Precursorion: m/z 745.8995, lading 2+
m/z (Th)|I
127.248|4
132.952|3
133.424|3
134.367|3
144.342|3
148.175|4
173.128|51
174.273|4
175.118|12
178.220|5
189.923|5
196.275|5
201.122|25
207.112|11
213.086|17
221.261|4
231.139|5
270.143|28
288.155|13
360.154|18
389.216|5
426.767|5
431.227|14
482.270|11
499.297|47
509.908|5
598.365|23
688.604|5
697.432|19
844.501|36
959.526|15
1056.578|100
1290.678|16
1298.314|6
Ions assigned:
175.12: y1 +R
499.30: y4 +PLN
598.37: y5 +V
697.43: y6 +V
844.50: y7 +F
959.53: y8 +D
1056.58: y9 +P
1290.68: y11 +SF
201.12: b2 +SI
288.16: b3 +S
482.27: y4-NH3
270.14: b3-H2O
173.13: a2
213.09: PD internal
360.15: FPD internal
Matches:
1) SISFPDFVVPLNR (confident, 99%)
Elemental formula: C70H107N17O19
Monoisotopic mass: 1489.7929 Da
Mass error: -5.7 ppm
Explained intensity: 81%
Bonds covered: 9 of 12
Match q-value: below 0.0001
From protein: histidine kinase (Fjoh_4842, A5FAC0)
Position in protein: 111-123
Measured neutral mass: 1489.784 Da

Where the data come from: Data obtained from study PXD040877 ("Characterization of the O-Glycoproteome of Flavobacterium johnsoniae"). Organism(s): Flavobacterium johnsoniae UW101. Digestion: trypsin. Which instrument? Orbitrap Fusion Lumos.